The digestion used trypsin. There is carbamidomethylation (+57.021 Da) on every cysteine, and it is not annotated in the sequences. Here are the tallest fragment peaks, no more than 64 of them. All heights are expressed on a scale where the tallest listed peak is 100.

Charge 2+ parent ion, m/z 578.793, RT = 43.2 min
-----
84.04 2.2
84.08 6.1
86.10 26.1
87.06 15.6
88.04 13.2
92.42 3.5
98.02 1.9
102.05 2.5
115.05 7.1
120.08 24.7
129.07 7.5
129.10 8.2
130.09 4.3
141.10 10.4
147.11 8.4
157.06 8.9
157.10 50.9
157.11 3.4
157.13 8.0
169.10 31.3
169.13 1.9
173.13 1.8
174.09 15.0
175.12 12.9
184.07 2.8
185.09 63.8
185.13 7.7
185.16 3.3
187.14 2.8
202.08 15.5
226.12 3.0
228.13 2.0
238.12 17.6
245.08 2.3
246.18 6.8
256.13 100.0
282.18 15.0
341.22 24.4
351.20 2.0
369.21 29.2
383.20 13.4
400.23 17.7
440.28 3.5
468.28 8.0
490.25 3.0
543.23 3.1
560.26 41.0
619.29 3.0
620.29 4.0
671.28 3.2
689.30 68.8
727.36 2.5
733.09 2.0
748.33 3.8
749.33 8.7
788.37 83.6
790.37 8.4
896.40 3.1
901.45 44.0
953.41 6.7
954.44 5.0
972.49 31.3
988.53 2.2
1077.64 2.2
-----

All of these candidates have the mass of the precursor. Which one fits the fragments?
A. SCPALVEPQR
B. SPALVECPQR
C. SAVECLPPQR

B, peptide SPALVECPQR. Series b and y, matched ions: 2 for A, 11 for B and 2 for C.

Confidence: firm, 99%
Peak labels:
imm E-H2O	84.04
imm L/I	86.10
imm E	102.05
int(PA-CO)	141.10
a2	157.10
y1-H2O	157.11
int(AL-CO)	157.13
int(PA)	169.10
y1	175.12
b2	185.09
int(AL)	185.13
int(PQ)	226.12
a3	228.13
b3-H2O	238.12
b3	256.13
int(PAL)	282.18
a4	341.22
b4-H2O	351.20
b4	369.21
y3-NH3	383.20
y3	400.23
a5	440.28
b5	468.28
y4-NH3	543.23
y4	560.26
y5	689.30
y6	788.37
y7	901.45
y8	972.49